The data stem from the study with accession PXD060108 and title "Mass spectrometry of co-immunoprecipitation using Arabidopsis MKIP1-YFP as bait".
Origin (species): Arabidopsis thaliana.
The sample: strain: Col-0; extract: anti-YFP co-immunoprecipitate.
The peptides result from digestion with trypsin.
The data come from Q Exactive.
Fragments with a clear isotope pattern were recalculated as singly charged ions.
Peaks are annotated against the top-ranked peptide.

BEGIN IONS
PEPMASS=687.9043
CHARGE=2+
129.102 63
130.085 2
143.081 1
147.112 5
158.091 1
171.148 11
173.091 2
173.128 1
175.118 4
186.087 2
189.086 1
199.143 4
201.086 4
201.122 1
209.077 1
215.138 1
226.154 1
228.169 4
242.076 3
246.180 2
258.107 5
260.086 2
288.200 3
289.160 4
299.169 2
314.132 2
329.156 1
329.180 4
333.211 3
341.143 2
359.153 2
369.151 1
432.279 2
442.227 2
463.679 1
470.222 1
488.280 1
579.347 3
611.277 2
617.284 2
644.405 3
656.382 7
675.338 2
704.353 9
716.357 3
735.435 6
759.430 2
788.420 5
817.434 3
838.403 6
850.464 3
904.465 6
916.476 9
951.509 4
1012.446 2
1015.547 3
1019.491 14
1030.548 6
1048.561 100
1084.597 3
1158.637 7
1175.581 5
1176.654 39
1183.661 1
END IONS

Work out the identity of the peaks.
1048.561 y(10); 129.102 y(1)-H2O; 1176.654 y(11); 171.148 a(2); 1158.637 y(11)-H2O; 735.435 y(7); 1030.548 y(10)-H2O; 147.112 y(1); 228.169 y(2)-H2O; 199.143 b(2); 951.509 y(9); 579.347 y(5); 850.464 y(8); 333.211 y(3); 432.279 y(4); 130.085 y(1)-NH3; 442.227 int. KPTD; 246.180 y(2); 314.132 int. PTD; 226.154 int. KP; 470.222 int. PTDGV

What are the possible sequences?
1) VVKPTDGVFVSVK - almost certain

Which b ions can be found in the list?
b2.

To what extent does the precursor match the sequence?
The calculated m/z comes out at 687.9032, for an error of +1.6 ppm.

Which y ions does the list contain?
y1, y2, y3, y4, y5, y7, y8, y9, y10 and y11.